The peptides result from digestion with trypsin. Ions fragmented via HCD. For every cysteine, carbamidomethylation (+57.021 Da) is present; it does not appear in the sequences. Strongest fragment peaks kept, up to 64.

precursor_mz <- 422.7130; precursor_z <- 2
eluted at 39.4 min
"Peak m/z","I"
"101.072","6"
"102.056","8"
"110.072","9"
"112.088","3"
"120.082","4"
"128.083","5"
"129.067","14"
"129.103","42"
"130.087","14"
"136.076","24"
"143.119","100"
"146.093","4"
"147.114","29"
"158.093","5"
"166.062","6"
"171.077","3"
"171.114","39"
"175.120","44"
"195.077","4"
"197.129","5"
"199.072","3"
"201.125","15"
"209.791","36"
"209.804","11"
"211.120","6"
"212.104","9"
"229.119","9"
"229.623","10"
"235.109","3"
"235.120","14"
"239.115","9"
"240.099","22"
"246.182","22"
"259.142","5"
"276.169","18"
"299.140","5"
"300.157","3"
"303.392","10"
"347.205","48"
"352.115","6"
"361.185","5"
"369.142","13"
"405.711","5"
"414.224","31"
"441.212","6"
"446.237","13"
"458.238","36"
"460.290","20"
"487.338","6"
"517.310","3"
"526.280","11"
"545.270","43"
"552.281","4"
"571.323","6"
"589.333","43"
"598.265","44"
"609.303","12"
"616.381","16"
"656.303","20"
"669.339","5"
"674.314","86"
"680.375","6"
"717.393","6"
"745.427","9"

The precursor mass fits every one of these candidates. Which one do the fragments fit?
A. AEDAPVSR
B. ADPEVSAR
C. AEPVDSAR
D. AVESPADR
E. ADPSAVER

Option D, AVESPADR. Ion types: b and y; matched: 1 for A, 1 for B, 1 for C, 8 for D and 1 for E.

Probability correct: 99%
Matched peaks:
102.056: imm. E
112.088: imm. R-NH3
143.119: a2
158.093: y1-NH3
171.114: b2
175.120: y1
229.623: y4 2+
300.157: b3
361.185: y3
441.212: y4-NH3
458.238: y4
545.270: y5
656.303: y6-H2O
674.314: y6